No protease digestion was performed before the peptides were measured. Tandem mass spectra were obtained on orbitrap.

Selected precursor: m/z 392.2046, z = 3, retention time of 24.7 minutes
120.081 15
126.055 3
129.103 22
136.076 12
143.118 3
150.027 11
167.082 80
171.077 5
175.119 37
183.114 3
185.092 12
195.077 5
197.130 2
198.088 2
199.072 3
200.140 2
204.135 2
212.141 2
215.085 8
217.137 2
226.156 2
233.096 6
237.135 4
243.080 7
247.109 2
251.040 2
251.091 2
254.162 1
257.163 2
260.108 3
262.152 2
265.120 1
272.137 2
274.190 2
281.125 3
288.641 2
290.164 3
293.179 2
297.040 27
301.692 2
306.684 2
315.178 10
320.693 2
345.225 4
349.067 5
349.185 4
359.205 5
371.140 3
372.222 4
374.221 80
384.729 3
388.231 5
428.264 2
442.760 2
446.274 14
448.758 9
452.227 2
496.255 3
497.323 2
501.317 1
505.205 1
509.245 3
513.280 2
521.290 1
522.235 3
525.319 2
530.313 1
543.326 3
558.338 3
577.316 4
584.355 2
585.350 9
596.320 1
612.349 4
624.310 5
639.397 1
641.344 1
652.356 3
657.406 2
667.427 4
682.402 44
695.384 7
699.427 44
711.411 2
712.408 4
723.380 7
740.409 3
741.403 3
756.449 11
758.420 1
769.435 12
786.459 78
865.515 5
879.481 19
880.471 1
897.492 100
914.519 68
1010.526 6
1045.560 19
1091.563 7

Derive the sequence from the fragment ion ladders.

From precursor m/z 392.2046 and charge 3+, the neutral mass comes to 1173.592 Da.

Start at 19.018 (water plus a proton) and follow the y series from the C-terminus:
y1 175.119: +156.101 = R
y2 274.190: +99.071 = V
y3 345.225: +71.035 = A
y4 446.274: +101.049 = T
y6 699.427: +253.153 = tentatively P + R, order unknown
y7 786.459: +87.032 = S
y8 914.519: +128.060 = Q
y9 1045.560: +131.041 = M
Whole peptide (MH+) minus the last y ion: 129.04 = E

Reading, N- to C-terminus: EMQS[253.153 Da]TAVR (unresolved stretches are given as masses).

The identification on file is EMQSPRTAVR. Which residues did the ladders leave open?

- PR: calculated 253.154, observed 253.153
Total: 1173.592 Da calculated, 1173.592 Da from the precursor.

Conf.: near certain, 99%
What each peak is: 175.119 is y_1+, 274.190 is y_2+, 345.225 is y_3+, 446.274 is y_4+, 301.692 is y_5++, 699.427 is y_6+, 786.459 is y_7+, 914.519 is y_8+, 1045.560 is y_9+, 257.163 is y_2-NH3+, 428.264 is y_4-H2O+, 585.350 is y_5-NH3+, 293.179 is y_5-NH3++, 682.402 is y_6-NH3+, 769.435 is y_7-NH3+, 384.729 is y_7-H2O++, 897.492 is y_8-NH3+, 448.758 is y_8-H2O++, 243.080 is b_2-H2O+, 371.140 is b_3-H2O+, 233.096 is a_2+, 167.082 is int. SP-H2O, 185.092 is int. SP, 254.162 is int. PR, 260.108 is int. MQ, 525.319 is int. PRTAV